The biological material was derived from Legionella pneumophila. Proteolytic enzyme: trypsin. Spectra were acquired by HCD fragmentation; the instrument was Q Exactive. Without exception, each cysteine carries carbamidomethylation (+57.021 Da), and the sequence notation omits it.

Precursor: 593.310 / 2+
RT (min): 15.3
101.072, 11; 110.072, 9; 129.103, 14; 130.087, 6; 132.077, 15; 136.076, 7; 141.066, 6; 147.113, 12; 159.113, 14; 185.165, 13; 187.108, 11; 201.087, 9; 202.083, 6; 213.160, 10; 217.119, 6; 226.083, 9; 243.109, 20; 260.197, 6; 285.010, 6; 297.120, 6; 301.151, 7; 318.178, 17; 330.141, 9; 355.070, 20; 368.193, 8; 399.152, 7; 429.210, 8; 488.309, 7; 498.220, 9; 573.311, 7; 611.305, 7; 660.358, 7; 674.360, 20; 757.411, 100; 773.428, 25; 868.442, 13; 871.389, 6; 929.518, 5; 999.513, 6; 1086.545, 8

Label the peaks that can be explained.
147.113 (y1) | 260.197 (y2) | 488.309 (y4) | 660.358 (y6) | 757.411 (y7) | 999.513 (y9) | 1086.545 (y10) | 187.108 (b2) | 301.151 (b3) | 429.210 (b4) | 129.103 (y1-H2O) | 130.087 (y1-NH3) | 868.442 (y8-NH3) | 159.113 (a2) | 185.165 (int. VL-CO) | 202.083 (int. SN) | 213.160 (int. VL) | 243.109 (int. NQ) | 330.141 (int. SNQ) | 399.152 (int. PGDE) | 498.220 (int. PGDEV) | 611.305 (int. PGDEVL) | 101.072 (Q immonium)

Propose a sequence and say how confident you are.
VSNQPGDEVLK (confidence 99%)

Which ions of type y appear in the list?
y1, y2, y4, y6, y7, y9 and y10.

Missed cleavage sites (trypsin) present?
None.

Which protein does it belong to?
Sel1 repeat family protein (JBJ86_03240, A0AAN5PG60), residues 24 to 34.

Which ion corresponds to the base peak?
m/z 757.411 is y7: the last 7 residues (PGDEVLK), charge 1+.